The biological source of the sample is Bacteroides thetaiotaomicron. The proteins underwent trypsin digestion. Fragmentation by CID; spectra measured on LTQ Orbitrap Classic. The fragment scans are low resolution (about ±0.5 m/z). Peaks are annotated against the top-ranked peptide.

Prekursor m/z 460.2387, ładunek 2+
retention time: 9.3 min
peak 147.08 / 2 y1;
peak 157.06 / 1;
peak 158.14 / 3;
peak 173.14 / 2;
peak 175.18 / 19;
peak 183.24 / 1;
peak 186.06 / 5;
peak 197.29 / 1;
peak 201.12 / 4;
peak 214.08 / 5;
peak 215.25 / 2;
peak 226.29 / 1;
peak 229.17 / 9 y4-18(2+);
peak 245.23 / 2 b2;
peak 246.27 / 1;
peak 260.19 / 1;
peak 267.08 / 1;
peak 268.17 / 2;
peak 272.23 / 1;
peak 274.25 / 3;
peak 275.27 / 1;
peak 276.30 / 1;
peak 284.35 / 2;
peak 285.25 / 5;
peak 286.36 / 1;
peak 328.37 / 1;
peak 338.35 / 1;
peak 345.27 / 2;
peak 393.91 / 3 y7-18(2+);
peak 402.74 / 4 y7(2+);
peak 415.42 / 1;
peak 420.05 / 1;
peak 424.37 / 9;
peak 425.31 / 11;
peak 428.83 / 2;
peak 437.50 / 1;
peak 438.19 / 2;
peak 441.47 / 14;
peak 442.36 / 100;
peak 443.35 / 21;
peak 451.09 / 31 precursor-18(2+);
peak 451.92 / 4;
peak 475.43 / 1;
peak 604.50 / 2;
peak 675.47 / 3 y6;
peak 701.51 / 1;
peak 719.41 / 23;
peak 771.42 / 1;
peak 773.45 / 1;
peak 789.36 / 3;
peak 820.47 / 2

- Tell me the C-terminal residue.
  Residue: lysine (K).

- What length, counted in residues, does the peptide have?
  Number of residues: 8.

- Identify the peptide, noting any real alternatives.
  DEAESLKK (high) or VTSDEQIK (very low)

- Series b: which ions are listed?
  b2.

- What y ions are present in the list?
  y1, y6 and y7.

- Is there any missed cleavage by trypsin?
  Count: 1. Location: after K7.